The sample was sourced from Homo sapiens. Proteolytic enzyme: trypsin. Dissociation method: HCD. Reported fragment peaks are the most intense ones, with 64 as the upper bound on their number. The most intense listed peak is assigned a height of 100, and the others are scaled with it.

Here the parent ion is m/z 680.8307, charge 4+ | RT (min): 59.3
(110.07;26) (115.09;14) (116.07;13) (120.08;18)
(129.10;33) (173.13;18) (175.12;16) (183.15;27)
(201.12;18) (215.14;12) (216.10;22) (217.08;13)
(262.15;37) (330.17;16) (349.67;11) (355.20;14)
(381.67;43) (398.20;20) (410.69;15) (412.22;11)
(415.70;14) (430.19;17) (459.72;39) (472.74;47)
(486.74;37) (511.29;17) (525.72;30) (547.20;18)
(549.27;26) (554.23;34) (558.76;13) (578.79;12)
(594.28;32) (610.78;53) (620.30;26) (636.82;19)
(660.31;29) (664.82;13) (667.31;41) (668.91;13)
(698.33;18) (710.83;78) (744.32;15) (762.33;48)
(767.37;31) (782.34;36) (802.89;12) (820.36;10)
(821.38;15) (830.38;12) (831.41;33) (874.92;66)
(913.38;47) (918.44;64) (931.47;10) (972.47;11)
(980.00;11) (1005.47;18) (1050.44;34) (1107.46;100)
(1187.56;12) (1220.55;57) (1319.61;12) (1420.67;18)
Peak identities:
  175.12 y1 +R
  262.15 y2 +S
  667.31 y5 +FEE
  782.34 y6 +D
  913.38 y7 +M
  1050.44 y8 +H
  525.72 y8^2
  1107.46 y9 +G
  554.23 y9^2
  1220.55 y10 +I
  610.78 y10^2
  1319.61 y11 +V
  660.31 y11^2
  1420.67 y12 +T
  710.83 y12^2
  767.37 y13^2 +I
  802.89 y14^2 +A
  831.41 y15^2 +G
  874.92 y16^2 +S
  931.47 y17^2 +L
  980.00 y18^2 +P
  762.33 b6
  381.67 b6^2
  972.47 b8 +PL
  486.74 b8^2
  558.76 b10^2 +SG
  1187.56 b11 +A
  594.28 b11^2
  698.33 b6-64
  744.32 b6-18
  173.13 int LS-28
  201.12 int LS
  215.14 int IT
  216.10 int SGA
  217.08 int ES
  355.20 int PLSG
  547.20 int FHM[Oxidation]D
  110.07 imm(H)
  120.08 imm(F)
Proposed peptide: SKFHM[Oxidation]DPLSGAITVIGHMDFEESR - 0.99
Formula: C118H182N32O38S2; Error: +7.4 ppm; Backbone bonds with an ion: 16 of 23